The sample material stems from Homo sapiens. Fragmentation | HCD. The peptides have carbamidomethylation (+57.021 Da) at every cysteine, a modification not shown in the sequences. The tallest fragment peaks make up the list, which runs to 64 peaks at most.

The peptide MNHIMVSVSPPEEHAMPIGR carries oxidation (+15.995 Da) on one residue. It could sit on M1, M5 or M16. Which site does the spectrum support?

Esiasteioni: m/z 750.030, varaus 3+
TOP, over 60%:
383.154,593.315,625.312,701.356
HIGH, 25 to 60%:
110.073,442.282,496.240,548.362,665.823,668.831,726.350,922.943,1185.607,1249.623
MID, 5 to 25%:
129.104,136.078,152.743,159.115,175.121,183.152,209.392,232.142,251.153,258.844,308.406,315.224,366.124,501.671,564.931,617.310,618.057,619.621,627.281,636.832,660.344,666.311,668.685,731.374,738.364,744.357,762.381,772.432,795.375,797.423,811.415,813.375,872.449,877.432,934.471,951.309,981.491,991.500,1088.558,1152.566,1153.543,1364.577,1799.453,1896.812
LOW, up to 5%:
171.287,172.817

The site is M16, that is, MNHIMVSVSPPEEHAM(ox)PIGR. Evidence: y11++ at 625.312, y12++ at 668.831 and b6 at 726.350. Fits M16. Does not fit M5. The modification must be on M16, not on M1, to fit b3 at 383.154, b4 at 496.240 and y11++ at 625.312.

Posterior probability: 0.99
What each peak is:
  175.121 y1
  232.142 y2
  442.282 y4
  797.423 y7
  1152.566 y10
  1249.623 y11
  625.312 y11++
  668.831 y12++
  811.415 y15++
  383.154 b3
  496.240 b4
  627.281 b5
  726.350 b6
  813.375 b7
  1088.558 y10-CH4SO
  1185.607 y11-CH4SO
  593.315 y11-CH4SO++
  636.832 y12-CH4SO++
  366.124 b3-NH3
  795.375 b7-H2O
  981.491 b9-H2O
  744.357 p-NH3+++
  251.153 internal-HI
  110.073 imm. H